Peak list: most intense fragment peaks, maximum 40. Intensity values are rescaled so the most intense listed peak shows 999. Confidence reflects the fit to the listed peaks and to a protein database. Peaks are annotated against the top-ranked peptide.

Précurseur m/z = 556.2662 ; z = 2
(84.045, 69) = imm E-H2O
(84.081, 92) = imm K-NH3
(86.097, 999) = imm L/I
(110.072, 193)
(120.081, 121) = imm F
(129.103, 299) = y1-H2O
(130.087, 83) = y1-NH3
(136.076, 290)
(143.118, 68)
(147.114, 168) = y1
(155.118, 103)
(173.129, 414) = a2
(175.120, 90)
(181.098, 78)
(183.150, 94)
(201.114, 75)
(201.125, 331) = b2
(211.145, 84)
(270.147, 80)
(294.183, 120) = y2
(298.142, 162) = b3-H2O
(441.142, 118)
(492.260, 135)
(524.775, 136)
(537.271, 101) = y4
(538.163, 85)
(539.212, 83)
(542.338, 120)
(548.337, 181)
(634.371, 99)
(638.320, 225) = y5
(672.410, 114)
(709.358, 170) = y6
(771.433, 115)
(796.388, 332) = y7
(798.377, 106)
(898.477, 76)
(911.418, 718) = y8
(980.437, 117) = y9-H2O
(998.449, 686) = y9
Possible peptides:
1. LSDSATNEFK, probability 0.99
PTMs: none
Molecular formula: C47H74N12O19
Calculated monoisotopic mass: 1110.5193 Da
Cleavages seen: 8 of 9
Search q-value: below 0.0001

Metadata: The sample was taken from Prevotella intermedia ATCC 25611 = DSM 20706. Experimental condition: strain: ATCC 25611. The protease here was trypsin. Mass spectrometer: Orbitrap Fusion Lumos.